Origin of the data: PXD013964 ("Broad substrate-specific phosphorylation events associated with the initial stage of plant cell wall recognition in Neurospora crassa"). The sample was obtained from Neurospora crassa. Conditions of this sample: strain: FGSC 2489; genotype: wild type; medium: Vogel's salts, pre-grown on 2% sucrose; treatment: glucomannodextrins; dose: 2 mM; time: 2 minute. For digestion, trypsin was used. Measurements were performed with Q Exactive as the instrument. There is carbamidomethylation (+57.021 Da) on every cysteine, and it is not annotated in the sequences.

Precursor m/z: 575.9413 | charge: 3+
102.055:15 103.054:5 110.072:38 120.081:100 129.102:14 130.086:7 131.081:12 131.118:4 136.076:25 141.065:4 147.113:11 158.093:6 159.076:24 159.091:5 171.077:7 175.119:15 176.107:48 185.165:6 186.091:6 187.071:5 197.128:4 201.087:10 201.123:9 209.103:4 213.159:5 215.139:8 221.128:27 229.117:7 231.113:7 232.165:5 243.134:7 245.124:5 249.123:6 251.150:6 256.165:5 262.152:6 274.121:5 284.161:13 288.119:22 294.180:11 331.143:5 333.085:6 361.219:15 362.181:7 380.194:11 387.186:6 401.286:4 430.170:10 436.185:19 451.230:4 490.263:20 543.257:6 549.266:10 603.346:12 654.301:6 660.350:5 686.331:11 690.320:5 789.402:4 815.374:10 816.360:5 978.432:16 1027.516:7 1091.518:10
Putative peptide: FTSAEVLYEHICEK
Confidence: 99%
Mods: only the fixed ones; Chemical formula: C77H116N18O25S; Theoretical neutral mass: 1724.8080 Da; Precursor error: -3.4 ppm; Intensity explained: 52%; Bonds covered: 8 of 13; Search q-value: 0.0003; Protein: pH-response transcription factor pacc-1 (pacc-1, Q7RVQ8); Observed mass: 1724.802 Da
Ions assigned: 120.081 immonium F | 110.072 immonium H | 221.128 a2 | 136.076 immonium Y | 288.119 int SAE | 436.185 y3 | 978.432 y7 | 102.055 immonium E | 129.102 y1-H2O | 686.331 y5 | 147.113 y1 | 380.194 int EHI | 549.266 y4 | 1091.518 y8 | 815.374 y6 | 430.170 int YEH | 362.181 int EHI-H2O | 231.113 b2-H2O | 130.086 y1-NH3 | 249.123 b2 | 387.186 int SAEV | 543.257 int LYEH